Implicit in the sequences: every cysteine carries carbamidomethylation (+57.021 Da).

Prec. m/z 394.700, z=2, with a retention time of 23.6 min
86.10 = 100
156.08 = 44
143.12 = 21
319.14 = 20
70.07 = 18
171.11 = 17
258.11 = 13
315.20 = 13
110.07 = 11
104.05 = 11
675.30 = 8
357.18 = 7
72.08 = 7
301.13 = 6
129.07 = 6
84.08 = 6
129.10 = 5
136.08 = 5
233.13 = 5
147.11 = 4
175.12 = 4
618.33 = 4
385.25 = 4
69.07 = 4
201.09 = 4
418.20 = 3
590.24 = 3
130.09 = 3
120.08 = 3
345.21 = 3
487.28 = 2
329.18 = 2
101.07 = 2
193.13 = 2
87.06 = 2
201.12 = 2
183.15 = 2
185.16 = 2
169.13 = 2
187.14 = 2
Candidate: LGAEVYH
Assignment confidence: low
Close rivals: IGAEVYH [low]
These differ only by I and L, which have the same mass.
Peaks accounted for, taking the likeliest candidate:
86.10 = 100 "imm(L/I)"
156.08 = 44 "y1"
143.12 = 21 "a2"
319.14 = 20 "y2"
70.07 = 18 "?"
171.11 = 17 "b2"
258.11 = 13 "internal GAE"
315.20 = 13 "?"
110.07 = 11 "imm(H)"
104.05 = 11 "?"
675.30 = 8 "y6"
357.18 = 7 "internal GAEV"
72.08 = 7 "imm(V)"
301.13 = 6 "y2-H2O"
129.07 = 6 "internal GA"
84.08 = 6 "?"
129.10 = 5 "?"
136.08 = 5 "imm(Y)"
233.13 = 5 "?"
147.11 = 4 "?"
175.12 = 4 "?"
618.33 = 4 "?"
385.25 = 4 "?"
69.07 = 4 "?"
201.09 = 4 "internal AE"
418.20 = 3 "y3"
590.24 = 3 "?"
130.09 = 3 "?"
120.08 = 3 "?"
345.21 = 3 "?"
487.28 = 2 "?"
329.18 = 2 "?"
101.07 = 2 "internal GA-CO"
193.13 = 2 "?"
87.06 = 2 "?"
201.12 = 2 "?"
183.15 = 2 "?"
185.16 = 2 "?"
169.13 = 2 "?"
187.14 = 2 "?"

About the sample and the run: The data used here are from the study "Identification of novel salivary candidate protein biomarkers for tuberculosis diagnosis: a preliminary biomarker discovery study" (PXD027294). Species: Homo sapiens. Sample details: material: saliva. The proteins underwent trypsin digestion. The instrument in this experiment was Q Exactive; ions were fragmented by HCD.